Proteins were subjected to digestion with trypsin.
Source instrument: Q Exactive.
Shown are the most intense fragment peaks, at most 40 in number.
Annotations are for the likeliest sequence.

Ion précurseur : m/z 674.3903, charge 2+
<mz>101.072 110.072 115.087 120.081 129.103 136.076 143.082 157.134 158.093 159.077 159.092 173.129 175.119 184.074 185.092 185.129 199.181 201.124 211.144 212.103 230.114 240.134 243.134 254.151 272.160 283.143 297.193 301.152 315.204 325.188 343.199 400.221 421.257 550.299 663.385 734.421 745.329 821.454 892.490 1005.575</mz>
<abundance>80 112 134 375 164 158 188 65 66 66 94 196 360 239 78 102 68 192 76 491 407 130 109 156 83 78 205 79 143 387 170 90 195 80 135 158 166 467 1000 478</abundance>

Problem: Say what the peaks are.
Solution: 175.119: y1 | 421.257: y3 | 550.299: y4 | 663.385: y5 | 734.421: y6 | 821.454: y7 | 892.490: y8 | 1005.575: y9 | 143.082: b2 | 230.114: b3 | 343.199: b4 | 158.093: y1-NH3 | 212.103: b3-H2O | 325.188: b4-H2O | 115.087: a2 | 315.204: a4 | 157.134: internal IA-CO | 159.077: internal AS | 173.129: internal SL-CO | 185.129: internal IA | 201.124: internal SL | 243.134: internal LE | 254.151: internal ASL-H2O | 272.160: internal ASL | 120.081: F immonium

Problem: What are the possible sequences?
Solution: AASLIASALEFVR
Conf.: 0.90

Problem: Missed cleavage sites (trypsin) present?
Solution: The peptide contains none.

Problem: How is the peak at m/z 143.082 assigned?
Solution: The peak at m/z 143.082 comes from b2, that is, the first 2 residues (AA), charge 1+.

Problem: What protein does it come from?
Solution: Carnitine acetyl transferase (NCU01611, Q1K558), residues 122 to 134.